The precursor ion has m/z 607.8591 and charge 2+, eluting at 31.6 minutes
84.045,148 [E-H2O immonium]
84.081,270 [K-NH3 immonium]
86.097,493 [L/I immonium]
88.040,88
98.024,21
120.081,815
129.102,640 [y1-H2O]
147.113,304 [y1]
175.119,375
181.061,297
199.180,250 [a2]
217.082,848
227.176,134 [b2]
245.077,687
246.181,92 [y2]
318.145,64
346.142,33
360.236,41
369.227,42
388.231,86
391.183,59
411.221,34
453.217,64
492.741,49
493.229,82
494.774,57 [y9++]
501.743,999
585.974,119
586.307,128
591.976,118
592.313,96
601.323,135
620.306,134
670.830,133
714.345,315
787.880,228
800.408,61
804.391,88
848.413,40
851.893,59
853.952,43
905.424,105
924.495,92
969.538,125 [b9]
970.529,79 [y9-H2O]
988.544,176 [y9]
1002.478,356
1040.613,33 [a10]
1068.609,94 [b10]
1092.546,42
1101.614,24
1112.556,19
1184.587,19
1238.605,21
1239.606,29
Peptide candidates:
1) LLAEARESVVK, 0.90
Modifications: none
Molecular formula: C53H95N15O17
Monoisotopic mass: 1213.7030 Da
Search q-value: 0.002
From protein: Transcription elongation factor SPT6 (Supt6h, Q62383)
Species: Mus musculus
Neutral mass: 1213.704 Da
Stretches of unproven order: A3-V9

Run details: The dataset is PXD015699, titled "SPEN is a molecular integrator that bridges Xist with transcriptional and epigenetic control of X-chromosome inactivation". The sample was sourced from Mus musculus. The peptides result from digestion with trypsin. Instrument = Q Exactive HF-X; fragmentation = HCD.